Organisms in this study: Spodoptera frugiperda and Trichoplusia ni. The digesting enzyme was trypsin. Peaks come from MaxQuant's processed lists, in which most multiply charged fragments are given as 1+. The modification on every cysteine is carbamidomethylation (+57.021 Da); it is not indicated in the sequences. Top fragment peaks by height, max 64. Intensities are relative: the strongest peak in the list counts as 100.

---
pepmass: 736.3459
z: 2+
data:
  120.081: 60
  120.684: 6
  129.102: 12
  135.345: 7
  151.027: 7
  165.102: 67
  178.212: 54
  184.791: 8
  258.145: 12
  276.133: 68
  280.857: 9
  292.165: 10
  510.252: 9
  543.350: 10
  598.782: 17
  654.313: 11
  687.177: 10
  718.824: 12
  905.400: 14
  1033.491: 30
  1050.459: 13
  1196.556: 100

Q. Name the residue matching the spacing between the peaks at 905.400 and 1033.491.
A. Delta = 128.091; match: lysine (K) (residue mass 128.095).

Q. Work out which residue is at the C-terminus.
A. Lysine (K)

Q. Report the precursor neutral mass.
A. 1470.677 Da, the result of (m/z minus 1.00728) times 2.

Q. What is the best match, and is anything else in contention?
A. FQYKEEHSFEK (almost certain)

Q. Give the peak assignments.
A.
m/z 120.081: immonium F
m/z 129.102: y1-H2O
m/z 258.145: y2-H2O
m/z 276.133: b2
m/z 292.165: int YK
m/z 510.252: y4
m/z 598.782: b9^2
m/z 905.400: y7
m/z 1033.491: y8
m/z 1196.556: b9

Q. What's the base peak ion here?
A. Ion: b9. m/z: 1196.556. Corresponds to the first 9 residues (FQYKEEHSF), charge 1+.

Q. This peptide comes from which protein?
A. Autophagy related protein 8 (atg8, A0A1Z2TIV3, Spodoptera frugiperda), residues 3 to 13; the same sequence is also encoded elsewhere (other genes: 1).